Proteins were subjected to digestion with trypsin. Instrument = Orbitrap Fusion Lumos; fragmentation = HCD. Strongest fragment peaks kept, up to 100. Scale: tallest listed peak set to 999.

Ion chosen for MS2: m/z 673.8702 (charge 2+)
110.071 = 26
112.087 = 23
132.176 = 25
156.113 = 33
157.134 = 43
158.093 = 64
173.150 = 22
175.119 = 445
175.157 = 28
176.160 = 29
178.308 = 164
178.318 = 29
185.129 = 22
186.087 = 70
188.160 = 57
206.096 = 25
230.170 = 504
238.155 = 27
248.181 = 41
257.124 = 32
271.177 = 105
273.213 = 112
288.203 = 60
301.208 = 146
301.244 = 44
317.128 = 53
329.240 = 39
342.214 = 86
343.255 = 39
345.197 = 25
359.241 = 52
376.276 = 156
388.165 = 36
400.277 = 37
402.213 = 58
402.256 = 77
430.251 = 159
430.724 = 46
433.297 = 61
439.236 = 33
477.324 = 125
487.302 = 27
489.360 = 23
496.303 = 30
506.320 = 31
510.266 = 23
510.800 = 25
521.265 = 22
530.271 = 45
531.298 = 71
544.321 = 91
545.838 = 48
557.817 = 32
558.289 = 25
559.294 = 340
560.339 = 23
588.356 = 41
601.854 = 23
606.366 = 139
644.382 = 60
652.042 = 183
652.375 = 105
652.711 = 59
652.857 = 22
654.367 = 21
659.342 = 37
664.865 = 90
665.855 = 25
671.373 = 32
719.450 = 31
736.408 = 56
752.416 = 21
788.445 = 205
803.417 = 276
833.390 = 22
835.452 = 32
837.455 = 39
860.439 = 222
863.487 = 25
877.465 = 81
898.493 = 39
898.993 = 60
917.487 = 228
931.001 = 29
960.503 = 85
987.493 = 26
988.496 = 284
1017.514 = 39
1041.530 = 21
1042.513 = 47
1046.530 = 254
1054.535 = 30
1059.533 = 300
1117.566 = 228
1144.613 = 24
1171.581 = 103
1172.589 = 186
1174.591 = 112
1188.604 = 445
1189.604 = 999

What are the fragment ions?
230.170 cleaved tag; 175.119 y1; 559.294 b3; 1059.533 b8; 988.496 b7; 803.417 b5; 1046.530 y9; 917.487 y8; 860.439 b6; 788.445 y7; 430.251 b2; 301.208 b1; 273.213 a1; 271.177 y2-NH3; 544.321 y5; 664.865 prec-H2O++; 342.214 y3-NH3; 960.503 a7; 402.256 a2; 531.298 a3; 158.093 y1-NH3; 288.203 y2; 317.128 MGQ internal; 359.241 y3; 1042.513 b8-NH3; 388.165 MGQA internal; 257.124 GQA internal; 487.302 y4; 112.087 imm(R-NH3); 654.367 b4-H2O; 1041.530 b8-H2O

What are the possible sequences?
  (+229.16)-AEEIMGQAIR (0.99)
Likely also present: (+229.16)-LYTETTDGSTIETK(+229.16), charge 3, m/z 673.03; its peaks: 376.276 y1; 477.324 y2; 506.320 b2; 606.366 y3; 719.450 y4; 736.408 b4; 837.455 b5